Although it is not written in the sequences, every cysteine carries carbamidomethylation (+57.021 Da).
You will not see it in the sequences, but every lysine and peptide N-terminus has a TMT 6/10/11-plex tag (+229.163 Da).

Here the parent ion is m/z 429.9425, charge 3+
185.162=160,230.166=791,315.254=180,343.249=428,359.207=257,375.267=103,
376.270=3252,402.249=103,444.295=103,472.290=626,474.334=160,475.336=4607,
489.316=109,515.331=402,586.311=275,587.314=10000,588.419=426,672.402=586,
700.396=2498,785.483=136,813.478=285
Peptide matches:
- LEDLIVK 0.99
Elemental formula: C54[13C]8H108N10[15N]2O16 | Calculated mass: 1286.8215 Da | Bond coverage: 6 of 6 | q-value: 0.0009 | Protein match: Acetyl-CoA acetyltransferase, mitochondrial (Acat1, Q8QZT1) | Position in protein: 172-178 | Taxon: Mus musculus | Measured neutral mass: 1286.806 Da | Residues the ladder does not order: none
Matched peaks: 230.17 is whole tag, 315.25 is a1+, 343.25 is b1+, 376.27 is y1+, 444.30 is a2+, 472.29 is b2+, 475.34 is y2+, 587.31 is b3+, 588.42 is y3+, 672.40 is a4+, 700.40 is b4+, 785.48 is a5+, 813.48 is b5+

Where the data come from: Sample organism: Mus musculus. Conditions of this sample: run type: fraction series; material: striatum; mixed conditions: vehicle + L-dopa and sitagliptin + L-dopa; fraction: fraction 07. Digestion enzyme: trypsin. Acquisition details: instrument Orbitrap Exploris 240, fragmentation HCD.